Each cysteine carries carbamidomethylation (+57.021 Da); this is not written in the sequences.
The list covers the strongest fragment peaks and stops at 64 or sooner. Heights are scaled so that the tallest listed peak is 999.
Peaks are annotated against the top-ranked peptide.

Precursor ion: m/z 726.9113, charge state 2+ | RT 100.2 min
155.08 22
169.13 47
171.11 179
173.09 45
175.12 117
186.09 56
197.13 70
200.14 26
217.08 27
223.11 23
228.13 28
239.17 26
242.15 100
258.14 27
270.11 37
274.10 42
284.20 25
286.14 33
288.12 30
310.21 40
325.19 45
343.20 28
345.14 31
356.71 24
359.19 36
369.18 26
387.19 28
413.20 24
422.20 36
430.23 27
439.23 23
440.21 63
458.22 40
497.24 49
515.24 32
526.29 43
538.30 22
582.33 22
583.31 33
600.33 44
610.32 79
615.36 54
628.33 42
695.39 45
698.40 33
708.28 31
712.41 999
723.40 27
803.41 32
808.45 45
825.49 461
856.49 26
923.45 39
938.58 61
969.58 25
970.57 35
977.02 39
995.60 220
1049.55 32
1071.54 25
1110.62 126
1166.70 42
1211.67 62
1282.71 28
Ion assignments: y1 = 175.12, y6 = 615.36, y7 = 712.41, y7^2 = 356.71, y8 = 825.49, y9 = 938.58, y10 = 995.60, y11 = 1110.62, y12 = 1211.67, y13 = 1282.71, y14^2 = 698.40, b2 = 171.11, b3 = 242.15, b4 = 343.20, b5 = 458.22, b6 = 515.24, b7 = 628.33, b4-18 = 325.19, b5-18 = 440.21, b6-18 = 497.24, b7-18 = 610.32, b8-18 = 723.40, a5 = 430.23, a7 = 600.33, PG internal = 155.08, AT internal = 173.09, LN-28 internal = 200.14, TD internal = 217.08, LN internal = 228.13, ATD-18 internal = 270.11, TDG internal = 274.10, GIL internal = 284.20, DGI internal = 286.14, ATD internal = 288.12, ATDG internal = 345.14, TDGI internal = 387.19, PGGLN internal = 439.23, PGGLNV internal = 538.30
Best hit: GLATDGILPGGLNVR 99%
Molecular formula: C63H109N19O20; Monoisotopic mass: 1451.8096 Da; Precursor mass error: -1.1 ppm; Intensity explained: 78%; Source protein: L-serine dehydratase (sdaA, Q5LTT9); Residues: 225-239; Neutral mass: 1451.808 Da; Residues the ladder does not order: G10-V14

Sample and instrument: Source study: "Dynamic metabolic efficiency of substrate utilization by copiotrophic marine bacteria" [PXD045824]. The study covers Alteromonas macleodii and Ruegeria pomeroyi DSS-3. Digested with trypsin. Instrument: Orbitrap Fusion.